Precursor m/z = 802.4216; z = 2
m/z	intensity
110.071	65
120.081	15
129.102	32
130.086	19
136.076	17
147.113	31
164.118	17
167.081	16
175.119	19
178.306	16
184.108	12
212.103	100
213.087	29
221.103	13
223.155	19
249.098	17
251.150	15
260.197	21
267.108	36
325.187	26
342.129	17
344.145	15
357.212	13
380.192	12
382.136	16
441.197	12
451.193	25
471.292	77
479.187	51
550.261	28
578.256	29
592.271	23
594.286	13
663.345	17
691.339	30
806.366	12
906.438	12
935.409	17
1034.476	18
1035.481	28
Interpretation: VPDEHIVDEVPNIK (prob. 98%)
Chemical formula: C71H114N18O24
Precursor mass error: +2.1 ppm
Share of listed intensity explained: 55%
Cleavages seen: 7 of 13
Precursor neutral mass: 1602.829 Da
Residues whose order the peaks leave open: V1-E4, V7-E9, P11-N12
Interpreted peaks: y4 471.292 | immonium H 110.071 | int. PDEH 479.187 | y1-H2O 129.102 | y1 147.113 | b6 691.339 | b5 578.256 | a5 550.261 | int. PNI 325.187 | int. PDEHI 592.271 | y2 260.197 | y1-NH3 130.086 | b9 1034.476 | int. PDE 342.129 | a6 663.345 | int. DEH 382.136 | int. VDE 344.145 | y3-NH3 357.212 | int. EHI 380.192 | b4 441.197

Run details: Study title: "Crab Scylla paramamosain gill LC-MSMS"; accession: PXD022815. The sample material stems from Scylla paramamosain. Gill proteins extracted with 8 M urea and sonication, cleaned up, separated by SDS-PAGE in five fractions, in-gel trypsin digestion, fractions pooled; C18 nanoLC with 194 min gradient on Orbitrap Fusion Lumos, DDA HCD; MaxQuant LFQ. The protein sample was treated with trypsin for digestion. Which instrument and fragmentation? Orbitrap Fusion Lumos and HCD.